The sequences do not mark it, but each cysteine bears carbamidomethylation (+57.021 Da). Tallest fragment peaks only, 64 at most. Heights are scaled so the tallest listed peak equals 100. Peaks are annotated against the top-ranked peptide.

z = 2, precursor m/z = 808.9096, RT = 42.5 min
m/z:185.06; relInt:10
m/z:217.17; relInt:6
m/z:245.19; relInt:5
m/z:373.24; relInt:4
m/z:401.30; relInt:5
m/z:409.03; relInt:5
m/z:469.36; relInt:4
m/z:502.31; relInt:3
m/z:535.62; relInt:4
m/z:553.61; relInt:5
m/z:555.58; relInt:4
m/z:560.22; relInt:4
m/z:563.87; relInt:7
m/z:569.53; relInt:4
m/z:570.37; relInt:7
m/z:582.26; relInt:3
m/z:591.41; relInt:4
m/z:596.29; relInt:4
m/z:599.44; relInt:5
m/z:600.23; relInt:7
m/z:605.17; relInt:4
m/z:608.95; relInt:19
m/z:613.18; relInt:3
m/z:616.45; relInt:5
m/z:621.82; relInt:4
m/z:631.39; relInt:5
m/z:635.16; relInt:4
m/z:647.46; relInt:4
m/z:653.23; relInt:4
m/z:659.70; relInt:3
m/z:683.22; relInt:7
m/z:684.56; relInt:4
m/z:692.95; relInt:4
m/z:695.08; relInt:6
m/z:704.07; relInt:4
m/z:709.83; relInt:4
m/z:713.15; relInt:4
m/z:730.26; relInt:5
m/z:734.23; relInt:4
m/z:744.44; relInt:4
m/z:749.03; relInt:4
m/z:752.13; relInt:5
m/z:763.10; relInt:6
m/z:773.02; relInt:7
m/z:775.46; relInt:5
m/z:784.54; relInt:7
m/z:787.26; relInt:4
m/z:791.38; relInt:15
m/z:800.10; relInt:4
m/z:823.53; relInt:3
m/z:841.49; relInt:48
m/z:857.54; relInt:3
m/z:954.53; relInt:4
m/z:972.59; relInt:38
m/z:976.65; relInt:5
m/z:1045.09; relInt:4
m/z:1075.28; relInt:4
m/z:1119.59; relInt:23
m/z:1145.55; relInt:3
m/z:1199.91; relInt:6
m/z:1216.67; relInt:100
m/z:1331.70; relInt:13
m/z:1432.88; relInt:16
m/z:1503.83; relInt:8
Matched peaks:
* 1216.67 = y(10)
* 841.49 = y(7)
* 972.59 = y(8)
* 1119.59 = y(9)
* 608.95 = y(10)^2+
* 1432.88 = y(12)
* 1331.70 = y(11)
* 185.06 = b(2)
* 1503.83 = y(13)
* 784.54 = y(6)
* 570.37 = y(4)
* 401.30 = b(4)
* 954.53 = y(8)-H2O
* 800.10 = p-H2O^2+
* 373.24 = a(4)
* 469.36 = y(3)
* 823.53 = y(7)-H2O
Plausible peptides:
1) IATDPFMGTLTFFR (confidence 0.99)
Formula: C76H113N17O20S
Monoisotopic mass: 1615.8069 Da
Precursor mass error: -1.4 ppm
Cleavages seen: 10 of 13
Observed mass: 1615.805 Da
Order not fixed by the main ion series: T9-L10, F12-R14

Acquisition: Sample conditions: run type: fraction series; organism: Candidatus Nanohaloarchaeum antarcticus with Halorubrum lacusprofundi (enrichment co-culture); material: cells (whole cell protein extract); extract: SDS-PAGE gel slice, in-gel trypsin digest; fraction: gel slice 175-315 kDa. Enzyme used for proteolysis: trypsin. Acquisition was done on Orbitrap Fusion Lumos. Fragments were measured at unit resolution, so match them within 0.5 m/z.